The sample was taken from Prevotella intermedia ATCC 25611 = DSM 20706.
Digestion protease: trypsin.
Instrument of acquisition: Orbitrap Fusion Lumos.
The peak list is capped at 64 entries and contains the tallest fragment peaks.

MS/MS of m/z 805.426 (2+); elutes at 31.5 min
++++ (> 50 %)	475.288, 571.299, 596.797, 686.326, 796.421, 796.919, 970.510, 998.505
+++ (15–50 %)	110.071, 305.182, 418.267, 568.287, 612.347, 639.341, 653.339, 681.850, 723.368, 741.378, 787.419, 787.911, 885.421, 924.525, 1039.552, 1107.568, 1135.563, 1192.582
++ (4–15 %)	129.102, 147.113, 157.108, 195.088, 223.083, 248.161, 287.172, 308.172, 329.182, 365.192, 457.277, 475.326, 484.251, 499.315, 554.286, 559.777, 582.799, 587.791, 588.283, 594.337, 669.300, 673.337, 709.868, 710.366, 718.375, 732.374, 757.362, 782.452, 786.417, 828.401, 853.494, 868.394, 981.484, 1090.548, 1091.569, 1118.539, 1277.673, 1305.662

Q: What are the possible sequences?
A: RLWDDAAGIHGLGTK (99%)

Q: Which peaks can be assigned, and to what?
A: b11++ 596.797; b9 998.505; precursor-NH3++ 796.919; y5 475.288; precursor-H2O++ 796.421; b4 571.299; a9 970.510; b5 686.326; b10++ 568.287; b10 1135.563; y6 612.347; b14-H2O++ 723.368; b13++ 681.850; b8 885.421; y3 305.182; b12++ 653.339; imm H 110.071; y11 1039.552; y10 924.525; a10 1107.568; y4 418.267; b11 1192.582; a12 1277.673; b14++ 732.374; y1 147.113; y8 782.452; b12 1305.662; y2 248.161; y6-H2O 594.337; b6 757.362; b7 828.401; internal HG 195.088; y1-H2O 129.102; y5-H2O 457.277; internal GIHG 365.192; y3-H2O 287.172; internal GLGT 329.182; b5-NH3 669.300; b11-NH3++ 588.283; internal GIH 308.172; b9-NH3 981.484; y14-H2O++ 718.375; b13-NH3++ 673.337; b8-NH3 868.394; b10-NH3++ 559.777; y9 853.494; b11-H2O++ 587.791; b10-NH3 1118.539

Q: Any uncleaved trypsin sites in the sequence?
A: The missed-cleavage count is 1, with no cut after R1.

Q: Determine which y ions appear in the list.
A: y1, y2, y3, y4, y5, y6, y8, y9, y10 and y11.